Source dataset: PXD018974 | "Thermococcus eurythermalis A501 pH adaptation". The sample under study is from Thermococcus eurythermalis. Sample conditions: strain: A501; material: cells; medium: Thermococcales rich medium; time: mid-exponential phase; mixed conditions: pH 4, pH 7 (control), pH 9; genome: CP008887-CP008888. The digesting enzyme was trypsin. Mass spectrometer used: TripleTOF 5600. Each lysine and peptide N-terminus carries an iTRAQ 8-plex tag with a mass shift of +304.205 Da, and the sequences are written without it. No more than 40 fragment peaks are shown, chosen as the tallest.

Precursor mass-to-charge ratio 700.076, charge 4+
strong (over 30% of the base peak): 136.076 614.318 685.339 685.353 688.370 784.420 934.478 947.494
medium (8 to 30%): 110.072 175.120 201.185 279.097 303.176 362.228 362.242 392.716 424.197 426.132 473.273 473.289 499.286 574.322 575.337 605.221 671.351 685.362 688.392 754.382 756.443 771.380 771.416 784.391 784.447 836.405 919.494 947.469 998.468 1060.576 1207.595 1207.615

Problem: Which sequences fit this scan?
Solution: GHDAVYIM(ox)YDNEAYM(ox)NTGIQR
ID confidence: 99%

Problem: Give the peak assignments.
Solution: y1 175.120, y2 303.176, y4 473.289, y5 574.322, y6 688.370, y8 998.468, b1 362.228, b2 499.286, b3 614.318, b4 685.353, b5 784.420, b5^2 392.716, b6 947.494, b7 1060.576, b8 1207.615, y6-NH3 671.351, y7-CH4SO 771.416, y8-CH4SO 934.478, a6 919.494, internal YD 279.097, internal M(ox)YD 426.132, immonium H 110.072, immonium Y 136.076

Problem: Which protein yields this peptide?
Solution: 2-ketoisovalerate ferredoxin oxidoreductase (TEU_01670, A0A097QRP3), residues 129 to 149.

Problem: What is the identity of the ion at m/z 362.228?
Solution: m/z 362.228 corresponds to b1, i.e. the first residue (G), charge 1+.

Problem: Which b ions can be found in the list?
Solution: b1, b2, b3, b4, b5, b6, b7 and b8.